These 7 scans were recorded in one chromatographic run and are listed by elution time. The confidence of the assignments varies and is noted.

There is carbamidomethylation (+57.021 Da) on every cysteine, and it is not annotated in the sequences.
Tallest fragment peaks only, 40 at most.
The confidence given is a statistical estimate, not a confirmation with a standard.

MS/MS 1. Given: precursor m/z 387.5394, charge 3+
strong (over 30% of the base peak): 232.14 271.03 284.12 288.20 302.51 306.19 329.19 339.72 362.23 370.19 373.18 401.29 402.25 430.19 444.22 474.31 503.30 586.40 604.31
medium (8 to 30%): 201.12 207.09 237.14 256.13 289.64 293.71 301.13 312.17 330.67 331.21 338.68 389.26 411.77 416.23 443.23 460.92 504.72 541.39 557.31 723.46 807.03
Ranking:
1. RTDALTSSPGR: 99%
Mods: none | Chemical formula: C46H81N17O18 | Neutral mass: 1159.596 Da
Marked peaks: 232.14 -> y2 | 329.19 -> y3 | 416.23 -> y4 | 604.31 -> y6 | 373.18 -> b3 | 444.22 -> b4 | 557.31 -> b5 | 312.17 -> y3-NH3 | 443.23 -> y9-H2O++

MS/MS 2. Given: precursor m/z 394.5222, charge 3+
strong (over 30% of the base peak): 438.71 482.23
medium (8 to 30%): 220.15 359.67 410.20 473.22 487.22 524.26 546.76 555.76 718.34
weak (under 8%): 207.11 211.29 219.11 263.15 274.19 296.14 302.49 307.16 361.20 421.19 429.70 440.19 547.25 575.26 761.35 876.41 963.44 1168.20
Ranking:
1. AFSM[Oxidation]DEPVAAK: 75%
Neutral mass: 1180.545 Da
Marked peaks: 876.41 -> y8 | 438.71 -> y8++ | 963.44 -> y9 | 482.23 -> y9++ | 555.76 -> y10++ | 219.11 -> b2 | 429.70 -> y8-H2O++ | 473.22 -> y9-H2O++ | 546.76 -> y10-H2O++ | 547.25 -> y10-NH3++

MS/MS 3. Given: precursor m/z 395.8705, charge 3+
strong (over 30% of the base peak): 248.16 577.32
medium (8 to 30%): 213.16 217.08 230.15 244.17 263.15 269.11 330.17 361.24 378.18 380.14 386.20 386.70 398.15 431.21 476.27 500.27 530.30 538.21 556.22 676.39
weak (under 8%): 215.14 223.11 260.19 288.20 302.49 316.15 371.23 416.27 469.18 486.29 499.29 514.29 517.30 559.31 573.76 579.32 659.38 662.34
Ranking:
1. HMEASLQELK: 99%
Mods: none | Chemical formula: C50H84N14O17S | Neutral mass: 1184.590 Da
Marked peaks: 260.19 -> y2 | 517.30 -> y4 | 269.11 -> b2 | 398.15 -> b3 | 469.18 -> b4 | 556.22 -> b5 | 371.23 -> y3-H2O | 499.29 -> y4-H2O | 500.27 -> y4-NH3 | 380.14 -> b3-H2O | 538.21 -> b5-H2O

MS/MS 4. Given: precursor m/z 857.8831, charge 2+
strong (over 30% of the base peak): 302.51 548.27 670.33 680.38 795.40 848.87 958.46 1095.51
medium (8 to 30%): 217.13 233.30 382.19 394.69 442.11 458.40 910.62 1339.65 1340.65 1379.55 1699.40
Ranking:
1. EMDPFHYDYQTLR: 90%
Mods: none | Chemical formula: C77H107N19O24S | Neutral mass: 1713.752 Da
Marked peaks: 680.38 -> y5 | 795.40 -> y6 | 958.46 -> y7 | 548.27 -> y8++ | 1339.65 -> y10 | 670.33 -> y10++ | 848.87 -> precursor-H2O++ | 382.19 -> int. PFH | 1340.65 -> y10 iso1

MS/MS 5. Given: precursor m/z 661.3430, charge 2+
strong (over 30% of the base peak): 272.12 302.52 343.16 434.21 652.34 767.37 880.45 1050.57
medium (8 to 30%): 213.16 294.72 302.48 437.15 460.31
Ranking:
1. DGVAVLDAGSYVR: 90%
Mods: none | Chemical formula: C57H92N16O20 | Neutral mass: 1320.671 Da
Marked peaks: 652.34 -> y6 | 767.37 -> y7 | 880.45 -> y8 | 1050.57 -> y10 | 272.12 -> b3 | 343.16 -> b4

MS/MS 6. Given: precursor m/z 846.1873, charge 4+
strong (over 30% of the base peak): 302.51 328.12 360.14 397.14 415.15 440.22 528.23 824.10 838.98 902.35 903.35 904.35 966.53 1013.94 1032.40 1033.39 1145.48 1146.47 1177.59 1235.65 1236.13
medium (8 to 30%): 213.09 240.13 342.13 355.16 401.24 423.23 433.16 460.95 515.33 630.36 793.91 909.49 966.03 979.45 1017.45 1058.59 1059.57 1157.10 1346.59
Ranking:
1. ETELPAAAEPGAENALTLQGLKPDTAYDLQVR: 90%
Mods: none | Chemical formula: C147H237N39O52 | Neutral mass: 3380.720 Da
Marked peaks: 515.33 -> y4 | 630.36 -> y5 | 1177.59 -> y10 | 909.49 -> y16++ | 966.03 -> y17++ | 1058.59 -> y19++ | 1235.65 -> y23++ | 824.10 -> y23+++ | 360.14 -> b3 | 793.91 -> y14-NH3++ | 213.09 -> b2-H2O | 342.13 -> b3-H2O | 240.13 -> int. PAA | 355.16 -> int. AEPG | 440.22 -> int. PAAAE | 966.53 -> y17++ iso1

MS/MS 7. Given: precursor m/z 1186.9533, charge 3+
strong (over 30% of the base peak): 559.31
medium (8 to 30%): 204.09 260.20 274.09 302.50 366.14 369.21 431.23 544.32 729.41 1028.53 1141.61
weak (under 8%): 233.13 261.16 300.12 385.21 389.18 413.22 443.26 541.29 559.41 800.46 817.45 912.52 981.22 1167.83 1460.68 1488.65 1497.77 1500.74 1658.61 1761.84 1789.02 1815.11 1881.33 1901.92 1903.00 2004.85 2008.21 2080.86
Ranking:
1. FLTSIPTGIPEDATTLYLQNNQINNAGIPSDLK: 90%
Mods: none | Chemical formula: C158H252N40O53 | Neutral mass: 3557.838 Da
Marked peaks: 260.20 -> y2 | 559.31 -> y5 | 729.41 -> y7 | 800.46 -> y8 | 1028.53 -> y10 | 1141.61 -> y11 | 1497.77 -> y14 | 261.16 -> b2 | 817.45 -> b8 | 541.29 -> y5-H2O | 431.23 -> b4-H2O | 544.32 -> b5-H2O | 912.52 -> b9-H2O | 300.12 -> int. PSD | 369.21 -> int. IPTG | 413.22 -> int. INNA

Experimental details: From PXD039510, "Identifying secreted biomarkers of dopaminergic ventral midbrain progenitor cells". Sample source (organism): Homo sapiens. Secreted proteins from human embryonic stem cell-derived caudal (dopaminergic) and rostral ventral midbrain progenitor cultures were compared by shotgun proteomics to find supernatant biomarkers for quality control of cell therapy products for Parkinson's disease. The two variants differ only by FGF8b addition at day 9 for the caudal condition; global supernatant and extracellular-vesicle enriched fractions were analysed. The digestion used trypsin. The peptide ions were fragmented by HCD.